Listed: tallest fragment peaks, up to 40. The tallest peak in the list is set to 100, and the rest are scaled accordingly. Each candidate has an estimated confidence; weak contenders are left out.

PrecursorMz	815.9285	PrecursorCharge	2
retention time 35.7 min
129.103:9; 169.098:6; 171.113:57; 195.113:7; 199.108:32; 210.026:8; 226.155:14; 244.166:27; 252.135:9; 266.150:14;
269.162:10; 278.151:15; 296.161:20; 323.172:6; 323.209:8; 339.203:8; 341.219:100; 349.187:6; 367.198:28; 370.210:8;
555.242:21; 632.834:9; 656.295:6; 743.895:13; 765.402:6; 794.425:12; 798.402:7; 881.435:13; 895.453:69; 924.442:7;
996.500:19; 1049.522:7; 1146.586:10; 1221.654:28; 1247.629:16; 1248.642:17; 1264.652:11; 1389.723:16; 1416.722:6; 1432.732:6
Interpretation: TPPAPK[Carbamyl]TPPSSGEPPK (strong, 90%)
PTMs: carbamylation on K6 | Elemental formula: C72H115N19O24 | Bonds covered: 9 of 15 | Organism: Homo sapiens | Observed mass: 1629.842 Da | Order not shown by the fragments: P5-K6, P9-E13, P15-K16
Peaks accounted for: 244.166 y2; 341.219 y3; 798.402 y8; 895.453 y9; 996.500 y10; 1264.652 y12; 632.834 y12^2; 765.402 y15^2; 199.108 b2; 296.161 b3; 367.198 b4; 129.103 y1-H2O; 226.155 y2-H2O; 323.209 y3-H2O; 1247.629 y12-NH3; 278.151 b3-H2O; 349.187 b4-H2O; 171.113 a2; 339.203 a4; 169.098 internal-PA; 195.113 internal-PP; 266.150 internal-PPA; 269.162 internal-PK[Carbamyl]; 370.210 internal-PK[Carbamyl]T; 555.242 internal-PPSSGE; 1248.642 y12-NH3 13C

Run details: The sample comes from Homo sapiens. The sample: material: postmortem brain; clinical group: dementia with Lewy bodies; treatment: pull-down with T18 anti-misfolded tau antibody. Proteins were subjected to digestion with trypsin. Setup: Q Exactive, HCD.